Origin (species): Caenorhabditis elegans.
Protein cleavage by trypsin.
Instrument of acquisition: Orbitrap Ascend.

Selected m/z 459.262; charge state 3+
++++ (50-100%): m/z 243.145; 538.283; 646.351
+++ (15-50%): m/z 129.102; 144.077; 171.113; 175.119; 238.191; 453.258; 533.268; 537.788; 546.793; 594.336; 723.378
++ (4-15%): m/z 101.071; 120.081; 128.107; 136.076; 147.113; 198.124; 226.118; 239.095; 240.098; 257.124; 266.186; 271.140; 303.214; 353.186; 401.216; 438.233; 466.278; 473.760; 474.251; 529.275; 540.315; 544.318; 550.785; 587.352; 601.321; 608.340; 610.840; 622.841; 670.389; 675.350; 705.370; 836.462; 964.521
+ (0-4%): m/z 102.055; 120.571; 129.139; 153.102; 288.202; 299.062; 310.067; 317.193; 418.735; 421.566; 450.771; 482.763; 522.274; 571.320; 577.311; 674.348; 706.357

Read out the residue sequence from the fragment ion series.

Precursor m/z 459.262 at 3+ works out to 1374.764 Da neutral mass.

y series, C-terminal end first, starting from the mass of water plus a proton (19.018):
y1 175.119: +156.101 = R
y2 303.214: +128.095 = K
y3 466.278: +163.064 = Y
y4 594.336: +128.058 = Q
y5 723.378: +129.042 = E
y6 836.462: +113.084 = L/I
y7 964.521: +128.059 = Q
End of the y ladder to MH+: 411.25 = a gap, not read here

So far the sequence reads (411.25 Da)QLEQYKR, with masses in place of the unread parts. L = Leu or Ile.

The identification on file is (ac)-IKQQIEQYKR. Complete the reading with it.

411.25 = (ac)-IKQ (calculated 411.248)
The whole peptide comes to 1374.762 Da, against 1374.764 measured.

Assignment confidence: probable
Explained peaks: 101.071 -> immonium Q; 102.055 -> immonium E; 128.107 -> a1; 136.076 -> immonium Y; 175.119 -> y1; 257.124 -> internal-QQ; 266.186 -> b2-H2O; 303.214 -> y2; 353.186 -> y5-H2O²⁺; 418.735 -> y6²⁺; 453.258 -> parent-H2O³⁺; 466.278 -> y3; 473.760 -> y7-H2O²⁺; 474.251 -> y7-NH3²⁺; 482.763 -> y7²⁺; 537.788 -> y8-H2O²⁺; 538.283 -> y8-NH3²⁺; 540.315 -> b4; 546.793 -> y8²⁺; 577.311 -> y4-NH3; 594.336 -> y4; 610.840 -> y9²⁺; 705.370 -> y5-H2O; 706.357 -> y5-NH3; 723.378 -> y5; 836.462 -> y6; 964.521 -> y7